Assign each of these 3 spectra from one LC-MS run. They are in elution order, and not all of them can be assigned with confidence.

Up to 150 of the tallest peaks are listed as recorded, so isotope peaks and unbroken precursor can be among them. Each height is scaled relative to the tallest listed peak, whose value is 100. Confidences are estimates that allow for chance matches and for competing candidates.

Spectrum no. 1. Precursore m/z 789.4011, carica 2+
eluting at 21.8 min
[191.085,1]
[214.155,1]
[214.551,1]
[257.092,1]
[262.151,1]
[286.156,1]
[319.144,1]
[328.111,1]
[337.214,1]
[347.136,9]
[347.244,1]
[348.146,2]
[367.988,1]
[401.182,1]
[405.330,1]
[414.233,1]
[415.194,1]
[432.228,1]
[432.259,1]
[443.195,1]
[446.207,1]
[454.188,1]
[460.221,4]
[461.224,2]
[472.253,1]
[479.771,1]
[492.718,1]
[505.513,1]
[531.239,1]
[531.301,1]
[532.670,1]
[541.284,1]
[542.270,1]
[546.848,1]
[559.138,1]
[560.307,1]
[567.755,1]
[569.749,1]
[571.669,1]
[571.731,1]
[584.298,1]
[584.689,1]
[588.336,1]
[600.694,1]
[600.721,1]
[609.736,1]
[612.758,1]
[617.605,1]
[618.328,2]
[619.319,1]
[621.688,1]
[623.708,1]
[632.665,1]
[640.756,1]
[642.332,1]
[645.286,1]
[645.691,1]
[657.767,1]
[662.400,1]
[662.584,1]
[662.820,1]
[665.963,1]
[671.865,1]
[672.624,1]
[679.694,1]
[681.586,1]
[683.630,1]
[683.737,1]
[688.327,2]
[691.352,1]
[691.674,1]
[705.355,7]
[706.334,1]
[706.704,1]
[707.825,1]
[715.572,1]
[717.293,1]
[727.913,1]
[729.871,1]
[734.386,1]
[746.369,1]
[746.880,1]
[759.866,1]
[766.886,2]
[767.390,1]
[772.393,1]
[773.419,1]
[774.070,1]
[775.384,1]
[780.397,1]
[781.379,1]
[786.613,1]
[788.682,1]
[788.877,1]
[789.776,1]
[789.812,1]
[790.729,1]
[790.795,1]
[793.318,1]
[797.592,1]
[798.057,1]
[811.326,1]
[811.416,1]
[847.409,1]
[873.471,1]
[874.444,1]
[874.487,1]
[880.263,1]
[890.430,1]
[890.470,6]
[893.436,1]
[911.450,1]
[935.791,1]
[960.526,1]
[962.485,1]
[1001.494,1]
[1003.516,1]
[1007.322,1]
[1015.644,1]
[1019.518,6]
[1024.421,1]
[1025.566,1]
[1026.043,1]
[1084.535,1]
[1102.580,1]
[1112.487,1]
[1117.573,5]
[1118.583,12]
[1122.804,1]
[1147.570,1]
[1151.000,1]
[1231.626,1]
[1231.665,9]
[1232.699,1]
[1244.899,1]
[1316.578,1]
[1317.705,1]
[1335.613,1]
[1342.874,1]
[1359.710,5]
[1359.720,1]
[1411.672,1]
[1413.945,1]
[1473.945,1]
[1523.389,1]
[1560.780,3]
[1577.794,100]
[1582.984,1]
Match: SMQIVEK[Carbamidomethyl]SGEGLSR (75%)
Assigned peaks:
1577.79	precursor
1118.58	y_10
1231.67	y_11
347.14	b_3
705.36	y_7
890.47	y_8
1019.52	y_9
1359.71	y_12
460.22	b_4
688.33	b_6
461.22	b_4 13C
618.33	y_6
541.28	b_5-H2O
432.26	y_4
443.20	b_4-NH3
542.27	b_5-NH3
671.87	y_12-NH3(2+)
262.15	y_2
319.14	a_3
414.23	int. VEK[Carbamidomethyl]
191.09	a_2
780.40	precursor-H2O(2+)
432.23	a_4
1001.49	y_9-H2O

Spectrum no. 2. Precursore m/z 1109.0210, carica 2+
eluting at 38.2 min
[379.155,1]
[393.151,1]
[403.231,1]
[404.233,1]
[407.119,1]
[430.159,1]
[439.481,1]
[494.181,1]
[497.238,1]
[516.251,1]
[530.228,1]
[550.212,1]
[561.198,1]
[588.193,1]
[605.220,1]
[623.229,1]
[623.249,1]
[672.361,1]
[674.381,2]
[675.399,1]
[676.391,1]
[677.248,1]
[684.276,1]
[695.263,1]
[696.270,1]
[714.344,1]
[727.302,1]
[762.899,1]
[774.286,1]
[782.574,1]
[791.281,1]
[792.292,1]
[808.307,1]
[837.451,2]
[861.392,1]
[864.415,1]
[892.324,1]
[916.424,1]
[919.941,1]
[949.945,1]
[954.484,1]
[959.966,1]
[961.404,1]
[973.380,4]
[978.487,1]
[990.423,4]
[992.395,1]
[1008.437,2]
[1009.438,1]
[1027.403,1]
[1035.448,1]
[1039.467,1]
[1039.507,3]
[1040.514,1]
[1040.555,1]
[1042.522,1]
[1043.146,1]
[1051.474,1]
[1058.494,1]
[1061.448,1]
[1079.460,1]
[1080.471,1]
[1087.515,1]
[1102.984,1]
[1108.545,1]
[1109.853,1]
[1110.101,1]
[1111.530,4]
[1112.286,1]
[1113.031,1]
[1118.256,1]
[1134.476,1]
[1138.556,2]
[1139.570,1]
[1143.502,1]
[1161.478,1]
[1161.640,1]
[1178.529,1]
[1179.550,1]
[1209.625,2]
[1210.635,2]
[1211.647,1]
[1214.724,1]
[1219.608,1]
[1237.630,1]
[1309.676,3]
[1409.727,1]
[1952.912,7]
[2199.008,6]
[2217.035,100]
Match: TYNN[Deamidated]EANTVAVSDYATVDLR (70%); else TYN[Deamidated]NEANTVAVSDYATVDLR (10%); else TYNNEAN[Deamidated]TVAVSDYATVDLR (5%)
Protein's organism: Caulobacter vibrioides
Assigned peaks for the leading candidate:
2217.04	precursor
1952.91	y_18
990.42	b_9-H2O
1039.51	y_9
1210.64	y_11 13C
1008.44	b_9
1209.63	y_11
1138.56	y_10
837.45	y_7
674.38	y_6
919.94	y_17(2+)
1079.46	b_10
1058.49	y_19(2+)
605.22	b_5-H2O
494.18	b_4
1080.47	b_10 13C
808.31	b_7
1051.47	a_10
892.32	b_8-NH3
1211.65	y_11 13C2
403.23	y_3
623.23	b_5
379.16	b_3
677.25	b_6-NH3
1061.45	b_10-H2O
1009.44	b_9 13C
791.28	b_7-NH3
1178.53	b_11
1040.51	y_9 13C
1409.73	y_13

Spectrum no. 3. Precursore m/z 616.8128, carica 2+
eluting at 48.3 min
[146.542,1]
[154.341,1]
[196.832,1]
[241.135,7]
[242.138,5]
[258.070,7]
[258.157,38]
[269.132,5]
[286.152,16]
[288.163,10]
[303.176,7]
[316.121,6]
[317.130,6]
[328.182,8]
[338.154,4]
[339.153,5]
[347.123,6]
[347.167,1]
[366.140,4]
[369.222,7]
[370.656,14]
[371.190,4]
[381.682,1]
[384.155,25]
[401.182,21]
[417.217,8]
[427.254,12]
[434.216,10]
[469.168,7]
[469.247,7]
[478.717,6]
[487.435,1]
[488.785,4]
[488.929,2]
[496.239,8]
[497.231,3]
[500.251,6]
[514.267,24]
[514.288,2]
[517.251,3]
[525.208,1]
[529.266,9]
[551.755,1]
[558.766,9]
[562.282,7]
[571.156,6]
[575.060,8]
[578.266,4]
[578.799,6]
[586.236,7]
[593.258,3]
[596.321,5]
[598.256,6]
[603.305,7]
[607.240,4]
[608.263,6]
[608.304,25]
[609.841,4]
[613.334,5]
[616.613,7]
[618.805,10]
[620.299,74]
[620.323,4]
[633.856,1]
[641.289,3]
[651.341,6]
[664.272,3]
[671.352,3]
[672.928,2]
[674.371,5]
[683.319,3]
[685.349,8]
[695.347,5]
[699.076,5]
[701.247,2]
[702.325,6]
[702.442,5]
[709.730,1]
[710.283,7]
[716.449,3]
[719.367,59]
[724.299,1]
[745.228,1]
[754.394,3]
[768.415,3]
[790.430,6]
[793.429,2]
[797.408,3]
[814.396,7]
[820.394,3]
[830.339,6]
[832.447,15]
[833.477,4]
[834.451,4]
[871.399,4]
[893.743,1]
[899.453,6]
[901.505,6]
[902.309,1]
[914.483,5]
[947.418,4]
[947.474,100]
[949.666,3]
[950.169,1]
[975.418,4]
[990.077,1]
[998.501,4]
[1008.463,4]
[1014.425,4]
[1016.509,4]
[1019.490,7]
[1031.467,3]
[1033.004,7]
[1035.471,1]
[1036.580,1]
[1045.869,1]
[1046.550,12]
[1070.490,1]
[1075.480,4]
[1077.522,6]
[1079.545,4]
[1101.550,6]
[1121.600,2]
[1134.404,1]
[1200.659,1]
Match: WVDLVWMQR (99%)
Theoretical neutral mass: 1231.6172 Da | Cleavages seen: 7 of 8 | Protein's organism: Caulobacter vibrioides | Residues whose order the peaks leave open: Q8-R9
Assigned peaks:
947.47	y_7
620.30	y_4
719.37	y_5
258.16	a_2
608.30	precursor-NH3(2+)
514.27	b_4
401.18	b_3
286.15	b_2
832.45	y_6
1046.55	y_8
427.25	int. VDLV
434.22	y_3
303.18	y_2
613.33	b_5

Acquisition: In terms of species, the sample is from Caulobacter vibrioides NA1000. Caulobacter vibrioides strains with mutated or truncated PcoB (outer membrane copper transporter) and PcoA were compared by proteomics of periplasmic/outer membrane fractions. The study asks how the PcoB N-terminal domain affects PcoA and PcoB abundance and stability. Sample conditions: strain: NA1000; medium: PYE. The proteins underwent trypsin digestion. Recorded on timsTOF Pro.